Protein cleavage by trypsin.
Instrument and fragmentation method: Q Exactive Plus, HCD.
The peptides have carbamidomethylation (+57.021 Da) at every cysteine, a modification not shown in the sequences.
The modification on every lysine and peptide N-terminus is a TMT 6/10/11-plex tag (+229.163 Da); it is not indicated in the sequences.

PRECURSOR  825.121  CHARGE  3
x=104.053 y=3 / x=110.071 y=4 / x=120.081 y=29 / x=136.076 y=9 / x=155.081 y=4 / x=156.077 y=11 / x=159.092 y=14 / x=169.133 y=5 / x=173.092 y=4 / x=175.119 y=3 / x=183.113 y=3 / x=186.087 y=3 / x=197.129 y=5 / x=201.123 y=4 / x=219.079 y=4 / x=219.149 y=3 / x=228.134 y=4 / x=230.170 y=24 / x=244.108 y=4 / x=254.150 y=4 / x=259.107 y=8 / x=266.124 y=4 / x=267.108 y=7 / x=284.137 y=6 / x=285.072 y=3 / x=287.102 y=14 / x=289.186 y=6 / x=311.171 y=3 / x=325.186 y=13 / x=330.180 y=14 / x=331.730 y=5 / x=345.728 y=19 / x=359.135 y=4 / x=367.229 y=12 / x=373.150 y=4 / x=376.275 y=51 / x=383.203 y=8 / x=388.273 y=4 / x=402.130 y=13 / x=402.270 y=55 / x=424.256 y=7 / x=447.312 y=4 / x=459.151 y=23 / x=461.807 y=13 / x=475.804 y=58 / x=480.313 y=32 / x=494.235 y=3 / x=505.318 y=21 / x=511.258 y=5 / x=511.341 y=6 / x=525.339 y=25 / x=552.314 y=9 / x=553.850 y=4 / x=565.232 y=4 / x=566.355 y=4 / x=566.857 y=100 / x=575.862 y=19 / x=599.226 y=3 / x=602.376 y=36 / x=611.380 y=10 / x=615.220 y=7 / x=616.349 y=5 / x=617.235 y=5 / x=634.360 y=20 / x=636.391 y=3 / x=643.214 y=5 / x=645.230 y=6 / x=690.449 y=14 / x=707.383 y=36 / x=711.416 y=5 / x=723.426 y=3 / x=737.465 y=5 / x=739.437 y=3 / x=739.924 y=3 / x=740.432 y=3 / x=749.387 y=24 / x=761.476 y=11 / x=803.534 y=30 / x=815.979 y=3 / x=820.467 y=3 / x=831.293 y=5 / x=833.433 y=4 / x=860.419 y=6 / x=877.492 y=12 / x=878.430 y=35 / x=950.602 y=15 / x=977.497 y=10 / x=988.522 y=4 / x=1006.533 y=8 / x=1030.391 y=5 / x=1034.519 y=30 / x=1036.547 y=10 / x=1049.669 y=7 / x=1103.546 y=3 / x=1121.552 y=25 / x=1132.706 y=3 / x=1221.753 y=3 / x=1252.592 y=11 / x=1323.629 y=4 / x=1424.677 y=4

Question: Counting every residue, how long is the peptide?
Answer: Peptide length = 18 residues.

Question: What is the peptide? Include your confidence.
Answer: HIPILFVTAMSGVEDEEK, 99%

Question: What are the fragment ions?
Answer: {"M immonium": 104.053, "H immonium": 110.071, "F immonium": 120.081, "int TA-H2O": 155.081, "int TA": 173.092, "int VT-H2O": 183.113, "int VT": 201.123, "int MS": 219.079, "whole tag": 230.170, "b3^2": 289.186, "b4^2": 345.728, "b1": 367.229, "y1": 376.275, "b5^2": 402.270, "b6^2": 475.804, "b2": 480.313, "y2": 505.318, "b7^2": 525.339, "b8-H2O^2": 566.857, "b8^2": 575.862, "b9-H2O^2": 602.376, "b9^2": 611.380, "y3-H2O": 616.349, "y3": 634.360, "b4": 690.449, "b11-H2O^2": 711.416, "b12-H2O^2": 739.924, "b12-H2O^2+i": 740.432, "y4": 749.387, "b5": 803.534, "y5-H2O": 860.419, "y5": 878.430, "b6": 950.602, "y6": 977.497, "y16-H2O^2": 988.522, "y7": 1034.519, "b7": 1049.669, "y8-H2O": 1103.546, "y8": 1121.552, "b8-H2O": 1132.706, "b9": 1221.753, "y9": 1252.592, "y10": 1323.629, "y11": 1424.677}